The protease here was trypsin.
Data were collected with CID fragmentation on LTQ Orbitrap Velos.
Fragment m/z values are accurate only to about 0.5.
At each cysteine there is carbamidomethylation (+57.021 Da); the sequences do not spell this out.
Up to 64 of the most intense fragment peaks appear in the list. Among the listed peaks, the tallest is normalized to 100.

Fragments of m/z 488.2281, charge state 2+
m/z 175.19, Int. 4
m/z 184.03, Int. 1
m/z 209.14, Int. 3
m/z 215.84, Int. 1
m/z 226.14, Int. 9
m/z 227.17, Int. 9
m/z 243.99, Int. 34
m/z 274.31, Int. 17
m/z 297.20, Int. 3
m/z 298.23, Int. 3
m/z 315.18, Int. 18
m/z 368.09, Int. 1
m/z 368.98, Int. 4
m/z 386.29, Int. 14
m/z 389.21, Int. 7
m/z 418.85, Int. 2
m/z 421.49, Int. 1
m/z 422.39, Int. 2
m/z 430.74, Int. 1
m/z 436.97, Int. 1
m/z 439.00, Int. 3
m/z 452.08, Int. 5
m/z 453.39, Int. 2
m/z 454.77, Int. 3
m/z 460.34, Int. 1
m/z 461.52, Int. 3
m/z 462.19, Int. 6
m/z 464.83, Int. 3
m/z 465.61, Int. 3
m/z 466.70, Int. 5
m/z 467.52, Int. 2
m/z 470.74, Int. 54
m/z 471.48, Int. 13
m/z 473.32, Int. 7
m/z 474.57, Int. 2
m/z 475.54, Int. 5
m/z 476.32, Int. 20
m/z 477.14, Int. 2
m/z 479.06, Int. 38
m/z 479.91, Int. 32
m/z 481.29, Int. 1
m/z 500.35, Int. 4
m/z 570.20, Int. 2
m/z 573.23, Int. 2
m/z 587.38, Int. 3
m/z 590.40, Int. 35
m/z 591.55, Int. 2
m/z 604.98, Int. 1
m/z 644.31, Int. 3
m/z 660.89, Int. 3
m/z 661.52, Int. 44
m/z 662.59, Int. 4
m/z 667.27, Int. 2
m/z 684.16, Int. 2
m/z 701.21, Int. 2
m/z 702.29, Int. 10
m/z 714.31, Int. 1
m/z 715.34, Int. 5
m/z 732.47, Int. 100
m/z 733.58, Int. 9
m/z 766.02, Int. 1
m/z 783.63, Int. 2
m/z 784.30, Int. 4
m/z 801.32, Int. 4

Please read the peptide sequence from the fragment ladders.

The precursor, m/z 488.2281 with charge state 2+, has neutral mass 974.442 Da.

Series: y; read from: C-terminus; start: water plus a proton (19.018):
y1 175.19: +156.17 = R
y2 274.31: +99.12 = V
y3 389.21: +114.90 = D
y4 476.32: +87.11 = S
y5 590.40: +114.08 = N
y6 661.52: +71.12 = A
y7 732.47: +70.95 = A
Taking the last y ion from MH+ leaves 242.98 = possibly D + K/Q, or E + N, or G + W, or R + S (order not shown)

b series (read from the N-terminus; start 1.007, a proton):
b2 243.99: +242.98 = possibly D + K/Q, or E + N, or G + W, or R + S (order not shown)
b3 315.18: +71.19 = A
b4 386.29: +71.11 = A
b5 500.35: +114.06 = N
b6 587.38: +87.03 = S
b7 702.29: +114.91 = D
b8 801.32: +99.03 = V
(MH+ - H2O) less the final b ion: 156.12 = R

Reading, N- to C-terminus: <gap 242.98>AANSDVR (unresolved stretches are given as masses).

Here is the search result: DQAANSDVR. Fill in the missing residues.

242.98: DQ, 243.086 by calculation
Peptide mass: 974.442 Da (calculated).

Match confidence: high
Fragment matches: 175.19 [y1]; 226.14 [b2-H2O]; 243.99 [b2]; 274.31 [y2]; 297.20 [b3-H2O]; 315.18 [b3]; 386.29 [b4]; 389.21 [y3]; 476.32 [y4]; 477.14 [y4 13C]; 479.06 [precursor-H2O(2+)]; 500.35 [b5]; 587.38 [b6]; 590.40 [y5]; 591.55 [y5 13C]; 644.31 [y6-NH3]; 661.52 [y6]; 662.59 [y6 13C]; 702.29 [b7]; 715.34 [y7-NH3]; 732.47 [y7]; 733.58 [y7 13C]; 784.30 [b8-NH3]; 801.32 [b8]